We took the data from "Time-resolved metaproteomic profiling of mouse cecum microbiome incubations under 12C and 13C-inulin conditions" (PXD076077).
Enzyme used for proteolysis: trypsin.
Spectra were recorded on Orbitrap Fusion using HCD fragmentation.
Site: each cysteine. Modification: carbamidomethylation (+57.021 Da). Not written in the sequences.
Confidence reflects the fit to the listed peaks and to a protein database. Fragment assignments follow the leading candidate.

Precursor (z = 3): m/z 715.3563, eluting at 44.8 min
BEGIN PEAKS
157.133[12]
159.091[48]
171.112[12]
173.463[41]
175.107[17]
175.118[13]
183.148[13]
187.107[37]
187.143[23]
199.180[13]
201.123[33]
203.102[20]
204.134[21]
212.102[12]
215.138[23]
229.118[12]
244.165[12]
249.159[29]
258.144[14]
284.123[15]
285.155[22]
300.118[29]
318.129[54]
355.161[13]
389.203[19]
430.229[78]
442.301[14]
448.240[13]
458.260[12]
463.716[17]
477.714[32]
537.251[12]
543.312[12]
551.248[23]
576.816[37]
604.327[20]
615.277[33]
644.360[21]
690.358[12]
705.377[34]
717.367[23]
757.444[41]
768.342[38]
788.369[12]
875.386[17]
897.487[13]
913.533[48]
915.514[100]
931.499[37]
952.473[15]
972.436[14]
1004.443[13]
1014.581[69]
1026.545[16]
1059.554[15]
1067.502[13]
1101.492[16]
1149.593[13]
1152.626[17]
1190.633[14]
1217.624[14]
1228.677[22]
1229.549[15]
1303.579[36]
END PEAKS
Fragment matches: 448.240 -> y(4), 604.327 -> y(6) +GV, 705.377 -> y(7) +T, 915.514 -> y(9) +PL, 458.260 -> y(9)++, 1190.633 -> y(11) +FQ, 768.342 -> b(7), 477.714 -> b(8)++ +W, 1101.492 -> b(9) +F, 551.248 -> b(9)++, 1229.549 -> b(10) +Q, 615.277 -> b(10)++, 258.144 -> y(2)-H2O, 430.229 -> y(4)-H2O, 1026.545 -> y(10)-NH3, 212.102 -> b(3)-H2O, 159.091 -> Imm-W
Hits:
* GATHYTHWFQPLTGVTAEK	0.90
Chemical formula: C99H142N26O28; Monoisotopic mass: 2143.0487 Da; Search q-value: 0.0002; Precursor neutral mass: 2143.047 Da; Residues the ladder does not order: G1-H7, P11-L12, G14-V15, T16-K19